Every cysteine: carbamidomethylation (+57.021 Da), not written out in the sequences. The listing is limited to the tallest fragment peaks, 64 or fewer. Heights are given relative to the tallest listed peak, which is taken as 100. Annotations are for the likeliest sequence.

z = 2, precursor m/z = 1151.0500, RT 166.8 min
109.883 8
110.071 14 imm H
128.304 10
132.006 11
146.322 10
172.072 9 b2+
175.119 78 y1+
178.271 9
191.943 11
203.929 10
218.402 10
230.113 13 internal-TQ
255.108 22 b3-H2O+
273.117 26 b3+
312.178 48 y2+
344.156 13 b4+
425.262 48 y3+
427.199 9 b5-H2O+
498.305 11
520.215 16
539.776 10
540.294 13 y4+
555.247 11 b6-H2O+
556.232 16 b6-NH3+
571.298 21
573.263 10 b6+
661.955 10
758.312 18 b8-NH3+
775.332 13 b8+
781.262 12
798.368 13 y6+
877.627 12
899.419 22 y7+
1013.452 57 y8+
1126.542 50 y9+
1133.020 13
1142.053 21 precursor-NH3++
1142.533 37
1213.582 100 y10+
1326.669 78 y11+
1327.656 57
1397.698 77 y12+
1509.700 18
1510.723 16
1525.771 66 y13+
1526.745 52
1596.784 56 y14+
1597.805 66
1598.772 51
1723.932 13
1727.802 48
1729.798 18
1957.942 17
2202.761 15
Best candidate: GNTATQMAQALSLNTEEDIHR isolated at M+1 (0.70); or GNTATQMAQ[Deamidated]ALSLNTEEDIHR (0.20)
Taxon: Homo sapiens; Neutral mass: 2300.085 Da (M+1 peak)

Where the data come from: Derived from Homo sapiens. Experimental condition: material: formalin-fixed paraffin-embedded tumor tissue; clinical group: diffuse large B-cell lymphoma; mixed: patient tumor and super-SILAC cell line standard; extract: tryptic peptides, strong anion exchange fractionation. Enzymatic digestion was performed using trypsin. Fragmentation method: HCD.